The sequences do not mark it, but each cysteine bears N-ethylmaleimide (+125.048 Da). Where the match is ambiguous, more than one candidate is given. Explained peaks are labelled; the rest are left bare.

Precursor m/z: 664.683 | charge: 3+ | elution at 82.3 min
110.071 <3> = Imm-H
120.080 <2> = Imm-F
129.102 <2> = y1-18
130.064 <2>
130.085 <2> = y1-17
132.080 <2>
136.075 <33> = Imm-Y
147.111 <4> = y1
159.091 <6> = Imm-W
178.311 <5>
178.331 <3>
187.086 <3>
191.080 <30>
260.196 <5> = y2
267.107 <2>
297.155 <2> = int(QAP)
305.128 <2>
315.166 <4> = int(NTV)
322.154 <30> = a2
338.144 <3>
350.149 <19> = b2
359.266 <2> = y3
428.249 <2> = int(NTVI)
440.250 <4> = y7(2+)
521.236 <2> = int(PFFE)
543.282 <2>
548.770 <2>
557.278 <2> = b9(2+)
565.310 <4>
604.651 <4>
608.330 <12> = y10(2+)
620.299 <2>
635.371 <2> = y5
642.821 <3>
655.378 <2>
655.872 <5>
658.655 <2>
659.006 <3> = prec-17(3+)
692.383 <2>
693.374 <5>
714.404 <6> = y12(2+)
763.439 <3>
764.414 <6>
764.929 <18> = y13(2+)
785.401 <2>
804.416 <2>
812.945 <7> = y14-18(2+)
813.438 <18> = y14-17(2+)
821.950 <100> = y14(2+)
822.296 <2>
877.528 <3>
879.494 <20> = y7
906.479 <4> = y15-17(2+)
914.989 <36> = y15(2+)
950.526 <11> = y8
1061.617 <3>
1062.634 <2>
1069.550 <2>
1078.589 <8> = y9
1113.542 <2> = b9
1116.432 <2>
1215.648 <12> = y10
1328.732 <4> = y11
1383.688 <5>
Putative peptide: YWNTVIHQAPFFEVIK (confidence 0.99)
Mods: none | Calculated monoisotopic mass: 1991.0305 Da | Backbone bonds with an ion: 13 of 15 | Observed mass: 1991.027 Da | Order not shown by the fragments: P10-F11, F12-E13

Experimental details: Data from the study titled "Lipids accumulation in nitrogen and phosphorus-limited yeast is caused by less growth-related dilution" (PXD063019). The study covers Yarrowia lipolytica and Rhodotorula toruloides. Experimental condition: strain: IFO0880; material: cells; method: label-free data-dependent acquisition, Orbitrap Fusion Lumos. Digestion enzyme: trypsin. Precursor fragmentation: HCD.